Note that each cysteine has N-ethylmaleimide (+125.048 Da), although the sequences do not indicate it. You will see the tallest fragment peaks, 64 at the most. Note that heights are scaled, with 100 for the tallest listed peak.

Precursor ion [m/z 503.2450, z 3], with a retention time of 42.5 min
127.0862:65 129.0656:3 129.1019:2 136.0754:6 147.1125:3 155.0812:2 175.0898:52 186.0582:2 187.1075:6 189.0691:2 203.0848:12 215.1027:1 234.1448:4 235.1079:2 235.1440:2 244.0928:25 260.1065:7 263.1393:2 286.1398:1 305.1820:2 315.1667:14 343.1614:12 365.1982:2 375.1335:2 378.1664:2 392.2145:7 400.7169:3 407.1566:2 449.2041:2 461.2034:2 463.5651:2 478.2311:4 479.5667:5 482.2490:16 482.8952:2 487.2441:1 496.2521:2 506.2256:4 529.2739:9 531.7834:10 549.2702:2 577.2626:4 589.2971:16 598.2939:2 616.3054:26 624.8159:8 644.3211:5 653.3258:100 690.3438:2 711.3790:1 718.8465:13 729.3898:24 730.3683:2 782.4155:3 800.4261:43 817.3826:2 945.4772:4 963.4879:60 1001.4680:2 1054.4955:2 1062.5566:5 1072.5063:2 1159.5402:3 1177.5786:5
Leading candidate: AMGADVYALSHSASK - high
Molecular formula: C64H102N18O22S
Precursor error: -0.3 ppm
Bond coverage: 14 of 14
Neutral mass: 1506.713 Da
Annotated peaks: y13^2 (653.33), y9 (963.49), a2 (175.09), y8 (800.43), y6 (616.31), internal GAD (244.09), y7 (729.39), y11^2 (589.30), y9^2 (482.25), y14^2 (718.85), b2 (203.08), internal GADV (343.16), y10^2 (531.78), y5 (529.27), y12^2 (624.82), y4 (392.21), b3 (260.11), internal DV-CO (187.11), Imm-Y (136.08), y13-H2O^2 (644.32), y14^3 (479.57), y10 (1062.56), y11 (1177.58), y9-H2O (945.48), y2 (234.14), y1 (147.11), internal GA (129.07), y8-H2O (782.42), y8^2 (400.72), y3 (305.18), internal MGAD (375.13), internal ADVY (449.20), internal DVY (378.17), y6-H2O (598.29), internal MG (189.07), y1-H2O (129.10), internal VY-CO (235.14), internal YA (235.11), y7^2 (365.20), internal VY (263.14), y7-H2O (711.38), internal DV (215.10), internal ADV (286.14)

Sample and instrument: Species listed for the study: Yarrowia lipolytica and Rhodotorula toruloides. The sample: strain: IFO0880; material: cells; method: label-free data-dependent acquisition, Orbitrap Fusion Lumos. Protein cleavage by trypsin. Note that fragmentation was by HCD.